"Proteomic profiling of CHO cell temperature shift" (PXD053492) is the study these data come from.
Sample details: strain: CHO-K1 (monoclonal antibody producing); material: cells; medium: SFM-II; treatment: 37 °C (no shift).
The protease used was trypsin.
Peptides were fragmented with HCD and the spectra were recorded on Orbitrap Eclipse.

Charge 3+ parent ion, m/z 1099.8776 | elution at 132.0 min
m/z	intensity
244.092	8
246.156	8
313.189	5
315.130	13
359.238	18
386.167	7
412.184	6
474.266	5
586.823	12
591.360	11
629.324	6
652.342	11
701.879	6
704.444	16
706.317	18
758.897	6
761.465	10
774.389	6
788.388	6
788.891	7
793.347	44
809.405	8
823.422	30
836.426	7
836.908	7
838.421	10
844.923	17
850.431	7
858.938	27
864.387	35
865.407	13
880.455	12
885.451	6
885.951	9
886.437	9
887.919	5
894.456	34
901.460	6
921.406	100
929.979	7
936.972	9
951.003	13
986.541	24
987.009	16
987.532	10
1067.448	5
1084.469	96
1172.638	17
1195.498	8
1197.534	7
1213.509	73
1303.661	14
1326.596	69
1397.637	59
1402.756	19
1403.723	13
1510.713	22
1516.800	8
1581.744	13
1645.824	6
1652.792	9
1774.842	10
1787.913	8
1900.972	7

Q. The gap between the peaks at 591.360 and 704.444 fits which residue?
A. The separation is 113.084, consistent with leucine or isoleucine (L/I) at residue mass 113.084.

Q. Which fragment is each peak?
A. y2 at 246.156; y3 at 359.238; y4 at 474.266; y6 at 706.317; y7 at 793.347; y8 at 864.387; y9 at 921.406; y10 at 1084.469; y11 at 1213.509; y12 at 1326.596; y13 at 1397.637; y14 at 1510.713; y15 at 1581.744; y16 at 1652.792; b6 at 591.360; b7 at 704.444; b8 at 761.465; b13 at 1172.638; b13^2+ at 586.823; b14 at 1303.661; b14^2+ at 652.342; b15 at 1402.756; b15^2+ at 701.879; b16 at 1516.800; b16^2+ at 758.897; b17 at 1645.824; b17^2+ at 823.422; b18^2+ at 858.938; b19 at 1787.913; b19^2+ at 894.456; b20 at 1900.972; b20^2+ at 951.003; y10-NH3 at 1067.448; y11-H2O at 1195.498; b18-NH3^2+ at 850.431; b19-H2O^2+ at 885.451; b19-NH3^2+ at 885.951; int(NE) at 244.092; int(NEA) at 315.130; int(NEAA) at 386.167; int(PGAGE) at 412.184

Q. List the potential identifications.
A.
1. VLGAHILGPGAGEMVNEAALALEYGASCEDIAR (confident, 99%)

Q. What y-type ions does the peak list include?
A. y2, y3, y4, y6, y7, y8, y9, y10, y11, y12, y13, y14, y15 and y16.

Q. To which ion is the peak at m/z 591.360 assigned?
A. m/z 591.360 represents b6, namely the first 6 residues (VLGAHI), charge 1+.

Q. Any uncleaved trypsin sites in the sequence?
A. Zero.